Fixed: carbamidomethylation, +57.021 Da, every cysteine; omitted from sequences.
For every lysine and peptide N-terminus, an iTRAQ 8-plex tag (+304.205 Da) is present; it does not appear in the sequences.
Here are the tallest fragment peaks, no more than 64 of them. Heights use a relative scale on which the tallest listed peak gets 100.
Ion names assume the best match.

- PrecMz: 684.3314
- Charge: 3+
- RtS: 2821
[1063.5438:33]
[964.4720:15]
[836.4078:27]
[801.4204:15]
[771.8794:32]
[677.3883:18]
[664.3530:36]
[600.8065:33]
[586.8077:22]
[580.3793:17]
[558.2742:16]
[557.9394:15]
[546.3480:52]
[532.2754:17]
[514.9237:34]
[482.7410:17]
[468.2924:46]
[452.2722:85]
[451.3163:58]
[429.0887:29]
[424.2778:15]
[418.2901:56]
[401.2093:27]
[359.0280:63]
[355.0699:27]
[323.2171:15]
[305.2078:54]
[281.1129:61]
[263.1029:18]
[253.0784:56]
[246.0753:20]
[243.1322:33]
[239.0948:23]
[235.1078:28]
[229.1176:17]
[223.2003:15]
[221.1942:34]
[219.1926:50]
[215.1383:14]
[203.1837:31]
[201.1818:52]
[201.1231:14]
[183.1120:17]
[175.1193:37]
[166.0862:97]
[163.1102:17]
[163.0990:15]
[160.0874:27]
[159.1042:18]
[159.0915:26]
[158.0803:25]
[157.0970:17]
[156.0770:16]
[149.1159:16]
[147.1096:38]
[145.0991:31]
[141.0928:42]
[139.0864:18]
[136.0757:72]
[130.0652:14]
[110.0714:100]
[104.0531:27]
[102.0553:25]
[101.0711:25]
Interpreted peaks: 166.0862 is y_1 +F; 281.1129 is y_2 +D; 452.2722 is b_1 +F; 664.3530 is b_3 +PD; 801.4204 is b_4 +H; 401.2093 is b_4^2; 964.4720 is b_5 +Y; 482.7410 is b_5^2; 1063.5438 is b_6 +V; 532.2754 is b_6^2; 600.8065 is b_7^2 +H; 771.8794 is b_11^2; 836.4078 is b_12^2 +E; 263.1029 is y_2-18; 424.2778 is a_1; 102.0553 is imm E; 110.0714 is imm H; 136.0757 is imm Y; 305.2078 is intact tag
Candidate sequences:
1. FPDHYVHLGGDEVDF (prob. 0.99)
PTMs: only the fixed ones; Elemental formula: C88[13C]7H131N22[15N]O28; Monoisotopic mass: 2049.9739 Da; Intensity explained: 38%; Bond coverage: 10 of 14; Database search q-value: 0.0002; From protein: beta-N-acetylhexosaminidase (C7M84_017251, A0A423SKW6); Protein positions: 309-323; Neutral mass: 2049.972 Da; Residues the ladder does not order: P2-D3, L8-D11

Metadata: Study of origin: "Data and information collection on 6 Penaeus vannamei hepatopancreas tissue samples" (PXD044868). The biological material was derived from Penaeus vannamei. Enzyme used for proteolysis: trypsin. Instrument for these spectra: Q Exactive HF.